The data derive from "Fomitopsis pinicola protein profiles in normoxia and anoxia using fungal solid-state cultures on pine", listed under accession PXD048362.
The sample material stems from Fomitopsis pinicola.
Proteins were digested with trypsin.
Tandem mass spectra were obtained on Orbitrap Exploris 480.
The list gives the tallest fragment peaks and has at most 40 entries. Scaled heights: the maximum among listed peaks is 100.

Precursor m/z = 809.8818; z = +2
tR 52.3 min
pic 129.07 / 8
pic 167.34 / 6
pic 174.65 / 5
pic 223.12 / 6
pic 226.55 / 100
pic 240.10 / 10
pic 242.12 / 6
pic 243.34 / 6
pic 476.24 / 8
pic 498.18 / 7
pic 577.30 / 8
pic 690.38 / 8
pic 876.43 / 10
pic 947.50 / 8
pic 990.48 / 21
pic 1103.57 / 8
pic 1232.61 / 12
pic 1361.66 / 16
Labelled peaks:
| m/z | ion |
|---|---|
| 476.24 | y4 |
| 577.30 | y5 |
| 690.38 | y6 |
| 876.43 | y8 |
| 990.48 | y9 |
| 1103.57 | y10 |
| 1232.61 | y11 |
| 1361.66 | y12 |
| 240.10 | b2-H2O |
| 498.18 | b4-H2O |
Call: EQEELNDAITEATR
Match probability: 0.99
Molecular formula: C65H107N19O29; Calculated monoisotopic mass: 1617.7482 Da; Mass error: +0.5 ppm; Explained intensity: 43%; Bonds covered: 8 of 13; From protein: TOG domain-containing protein (FOMPIDRAFT_128315, S8DZQ3); Protein positions: 2163-2176